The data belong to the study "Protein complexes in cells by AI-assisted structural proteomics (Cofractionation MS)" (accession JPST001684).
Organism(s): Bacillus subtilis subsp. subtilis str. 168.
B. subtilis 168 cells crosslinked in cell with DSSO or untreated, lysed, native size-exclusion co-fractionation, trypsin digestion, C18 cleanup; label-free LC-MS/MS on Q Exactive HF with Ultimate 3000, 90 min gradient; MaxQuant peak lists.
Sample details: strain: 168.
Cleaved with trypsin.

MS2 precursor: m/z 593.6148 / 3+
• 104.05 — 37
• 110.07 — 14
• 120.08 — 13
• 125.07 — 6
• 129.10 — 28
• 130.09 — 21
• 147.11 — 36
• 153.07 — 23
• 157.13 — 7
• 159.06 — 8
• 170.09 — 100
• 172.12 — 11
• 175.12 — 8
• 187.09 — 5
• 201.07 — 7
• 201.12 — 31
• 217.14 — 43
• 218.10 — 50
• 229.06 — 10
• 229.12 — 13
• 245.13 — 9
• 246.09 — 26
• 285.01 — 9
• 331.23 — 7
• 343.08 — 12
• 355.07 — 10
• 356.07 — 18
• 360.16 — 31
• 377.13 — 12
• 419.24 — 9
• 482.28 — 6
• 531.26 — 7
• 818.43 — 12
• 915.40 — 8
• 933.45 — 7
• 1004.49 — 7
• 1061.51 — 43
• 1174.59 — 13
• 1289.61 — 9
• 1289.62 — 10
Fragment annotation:
147.11,y1 +K
331.23,y3 +AI
818.43,y7
933.45,y8 +D
1004.49,y9 +A
1061.51,y10 +G
531.26,y10^2
1174.59,y11 +I
1289.62,y12 +D
246.09,b2 +NM
377.13,b3 +M
129.10,y1-H2O
130.09,y1-NH3
229.06,b2-NH3
218.10,a2
201.12,int(ID-CO)
217.14,int(MI-CO)
229.12,int(ID)
245.13,int(MI)
360.16,int(MID)
104.05,M immonium
Possible sequences:
1. NMMIDIGADDKEDAIK | 0.99
Theoretical neutral mass: 1777.8226 Da
Explained intensity: 61%
Bonds covered: 10 of 15
Taxon: Bacillus subtilis
Order taken from the database: N1-M2, D10-D13, A14-I15